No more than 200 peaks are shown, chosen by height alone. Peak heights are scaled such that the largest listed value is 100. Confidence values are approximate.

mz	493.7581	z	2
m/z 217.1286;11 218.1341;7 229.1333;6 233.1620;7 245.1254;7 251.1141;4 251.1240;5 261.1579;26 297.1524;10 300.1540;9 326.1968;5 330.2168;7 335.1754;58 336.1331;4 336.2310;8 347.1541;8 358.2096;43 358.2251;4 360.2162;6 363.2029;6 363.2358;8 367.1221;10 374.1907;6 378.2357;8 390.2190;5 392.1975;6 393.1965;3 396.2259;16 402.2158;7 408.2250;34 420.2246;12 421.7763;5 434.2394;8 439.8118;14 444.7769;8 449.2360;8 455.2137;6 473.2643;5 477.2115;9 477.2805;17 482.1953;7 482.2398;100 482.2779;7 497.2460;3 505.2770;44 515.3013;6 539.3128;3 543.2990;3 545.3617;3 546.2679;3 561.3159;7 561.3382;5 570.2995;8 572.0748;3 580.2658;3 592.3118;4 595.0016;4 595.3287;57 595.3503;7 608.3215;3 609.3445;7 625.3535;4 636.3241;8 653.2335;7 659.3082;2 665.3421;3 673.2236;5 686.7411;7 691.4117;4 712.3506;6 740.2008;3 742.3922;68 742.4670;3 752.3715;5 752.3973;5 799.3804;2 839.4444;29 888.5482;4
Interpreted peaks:
482.2398	y4
742.3922	y6
335.1754	y3
595.3287	y5
505.2770	b4
358.2096	internal PFL
408.2250	internal FLF
839.4444	y7
261.1579	internal FL
477.2805	a4
420.2246	y7^2
217.1286	a2
233.1620	internal FL-CO
245.1254	b2
374.1907	b3-H2O
392.1975	b3
336.1331	internal FMG
First choice: FPFLFMGK
Confidence in the match: 0.95
Next best: none
PTMs: none
Molecular formula: C51H71N9O9S
Calculated mass: 985.5095 Da
Error: -8.0 ppm
Matched intensity: 60%
Bond coverage: 5 of 7
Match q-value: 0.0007
Observed mass: 985.502 Da
Stretches of unproven order: M6-K8

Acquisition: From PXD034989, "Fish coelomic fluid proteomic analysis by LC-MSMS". Digestion protease: trypsin. These spectra were measured on timsTOF Pro.